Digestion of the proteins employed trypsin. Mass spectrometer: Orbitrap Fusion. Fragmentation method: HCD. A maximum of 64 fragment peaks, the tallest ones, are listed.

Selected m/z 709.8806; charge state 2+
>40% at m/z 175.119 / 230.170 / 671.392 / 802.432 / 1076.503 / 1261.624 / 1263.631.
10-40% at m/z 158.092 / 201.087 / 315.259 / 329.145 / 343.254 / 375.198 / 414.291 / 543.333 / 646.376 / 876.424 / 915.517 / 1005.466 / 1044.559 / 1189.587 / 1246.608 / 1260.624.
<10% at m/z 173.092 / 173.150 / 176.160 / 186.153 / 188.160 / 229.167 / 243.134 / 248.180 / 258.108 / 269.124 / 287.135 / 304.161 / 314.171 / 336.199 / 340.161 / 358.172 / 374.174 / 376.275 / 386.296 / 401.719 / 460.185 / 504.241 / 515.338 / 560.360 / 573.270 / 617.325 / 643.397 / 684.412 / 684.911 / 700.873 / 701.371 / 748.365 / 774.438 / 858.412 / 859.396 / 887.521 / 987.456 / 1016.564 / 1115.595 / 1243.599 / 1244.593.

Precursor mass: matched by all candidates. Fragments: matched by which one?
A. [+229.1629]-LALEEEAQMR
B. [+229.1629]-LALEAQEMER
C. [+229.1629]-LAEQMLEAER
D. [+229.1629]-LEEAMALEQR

C
Ion types: b and y; matched: 5 for A, 7 for B, 17 for C and 3 for D.

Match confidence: 99%
What each peak is: y1-NH3 (158.092), internal-AE-CO (173.092), y1 (175.119), internal-AE (201.087), tag ion (230.170), internal-LE (243.134), internal-EQ (258.108), y2-NH3 (287.135), y2 (304.161), internal-LEA (314.171), a1 (315.259), internal-AEQ (329.145), b1 (343.254), y3-NH3 (358.172), internal-MLE (374.174), y3 (375.198), a2 (386.296), b2 (414.291), internal-AEQM (460.185), y4 (504.241), a3 (515.338), b3 (543.333), y5 (617.325), a4 (643.397), b4 (671.392), prec-H2O++ (700.873), prec-NH3++ (701.371), y6 (748.365), a5 (774.438), b5 (802.432), y7-H2O (858.412), y7-NH3 (859.396), y7 (876.424), a6 (887.521), b6 (915.517), y8-H2O (987.456), y8 (1005.466), a7 (1016.564), b7 (1044.559), y9 (1076.503), b8 (1115.595)